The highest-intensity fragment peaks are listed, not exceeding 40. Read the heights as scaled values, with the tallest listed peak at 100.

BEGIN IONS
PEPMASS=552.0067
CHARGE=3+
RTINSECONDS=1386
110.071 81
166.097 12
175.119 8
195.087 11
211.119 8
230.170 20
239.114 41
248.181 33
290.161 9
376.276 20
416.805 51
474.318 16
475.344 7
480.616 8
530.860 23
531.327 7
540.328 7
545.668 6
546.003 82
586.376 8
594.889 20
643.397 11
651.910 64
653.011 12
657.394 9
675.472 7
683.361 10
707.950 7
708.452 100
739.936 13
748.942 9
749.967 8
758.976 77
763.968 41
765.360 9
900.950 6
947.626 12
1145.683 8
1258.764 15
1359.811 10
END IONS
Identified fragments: [(376.276, "y1 +K[TMT6plex]"), (475.344, "y2 +V"), (416.805, "y3^2 +K[TMT6plex]"), (947.626, "y4 +D"), (474.318, "y4^2"), (530.860, "y5^2 +I"), (594.889, "y6^2 +Q"), (651.910, "y7^2 +N"), (708.452, "y8^2 +L"), (758.976, "y9^2 +T"), (239.114, "b2 +HT"), (586.376, "y6-NH3^2"), (643.397, "y7-NH3^2"), (749.967, "y9-H2O^2"), (211.119, "a2"), (546.003, "precursor-H2O^3"), (110.071, "Imm-H"), (230.170, "cleaved tag")]
Hits: {"HTLNQIDK[TMT6plex]VK[TMT6plex]": "confident"}
Modifications: a TMT 6/10/11-plex tag on K8 and a TMT 6/10/11-plex tag on K10; Elemental formula: C68[13C]8H130N18[15N]2O20; Calculated monoisotopic mass: 1652.9979 Da; Mass error: +0.2 ppm; Backbone bonds with an ion: 9 of 9; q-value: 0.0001; Protein match: Alpha-2-HS-glycoprotein (AHSG, A0ABI7YYG7); Location: 58-67; Taxon: Felis catus; Precursor neutral mass: 1652.998 Da; Order taken from the database: none

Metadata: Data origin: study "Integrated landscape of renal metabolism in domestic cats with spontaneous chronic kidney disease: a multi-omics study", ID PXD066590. The sample was sourced from Felis catus. Sample details: material: kidney medulla. Cleavage enzyme: trypsin. Spectra were acquired on Orbitrap Fusion Lumos.